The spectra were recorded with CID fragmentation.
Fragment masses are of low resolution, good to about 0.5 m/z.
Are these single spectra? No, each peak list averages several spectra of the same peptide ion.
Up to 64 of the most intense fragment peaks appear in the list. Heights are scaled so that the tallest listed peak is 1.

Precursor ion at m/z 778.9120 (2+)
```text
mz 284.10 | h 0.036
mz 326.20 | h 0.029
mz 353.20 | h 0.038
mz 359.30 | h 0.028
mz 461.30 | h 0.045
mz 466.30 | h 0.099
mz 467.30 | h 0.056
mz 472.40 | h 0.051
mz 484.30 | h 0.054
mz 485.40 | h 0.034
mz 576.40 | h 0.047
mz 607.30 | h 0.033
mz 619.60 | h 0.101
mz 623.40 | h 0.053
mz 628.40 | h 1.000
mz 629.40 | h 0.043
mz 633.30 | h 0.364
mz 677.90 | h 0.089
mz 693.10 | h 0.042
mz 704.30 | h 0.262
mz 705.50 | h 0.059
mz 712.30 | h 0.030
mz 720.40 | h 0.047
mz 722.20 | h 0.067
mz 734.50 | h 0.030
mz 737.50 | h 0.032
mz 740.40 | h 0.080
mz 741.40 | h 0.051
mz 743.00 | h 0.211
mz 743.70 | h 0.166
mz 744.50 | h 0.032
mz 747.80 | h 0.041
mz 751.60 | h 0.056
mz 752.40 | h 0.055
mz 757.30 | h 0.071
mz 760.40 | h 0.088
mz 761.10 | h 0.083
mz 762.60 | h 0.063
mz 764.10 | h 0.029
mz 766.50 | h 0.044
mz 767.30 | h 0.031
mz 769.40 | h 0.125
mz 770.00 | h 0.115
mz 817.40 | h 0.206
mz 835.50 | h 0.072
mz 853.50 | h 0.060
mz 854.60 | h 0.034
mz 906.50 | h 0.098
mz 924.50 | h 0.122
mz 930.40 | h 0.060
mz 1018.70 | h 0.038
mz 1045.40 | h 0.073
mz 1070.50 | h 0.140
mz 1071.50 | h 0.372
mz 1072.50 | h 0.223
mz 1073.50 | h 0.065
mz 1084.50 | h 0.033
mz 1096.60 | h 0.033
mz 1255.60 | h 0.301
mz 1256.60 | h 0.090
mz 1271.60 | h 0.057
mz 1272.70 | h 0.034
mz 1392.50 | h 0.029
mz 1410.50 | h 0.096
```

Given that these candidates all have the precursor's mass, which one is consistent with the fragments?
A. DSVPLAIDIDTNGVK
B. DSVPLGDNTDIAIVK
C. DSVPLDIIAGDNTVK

DSVPLDIIAGDNTVK, listed as C. b and y ions matched to peaks: 7 for A, 6 for B and 15 for C.

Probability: 99%
Fragment ions: y4 461.30, y5 +D 576.40, y6 +G 633.30, y7 +A 704.30, y8 +I 817.40, y9 +I 930.40, y12 +PLD 1255.60, y12^2 628.40, y13^2 +V 677.90, b7 740.40, b8 +I 853.50, b9 +A 924.50, b11 +GD 1096.60, b3-H2O 284.10, b8-H2O 835.50, b9-H2O 906.50, a5 484.30, p-H2O^2 770.00, b8 13C 854.60, y12 13C 1256.60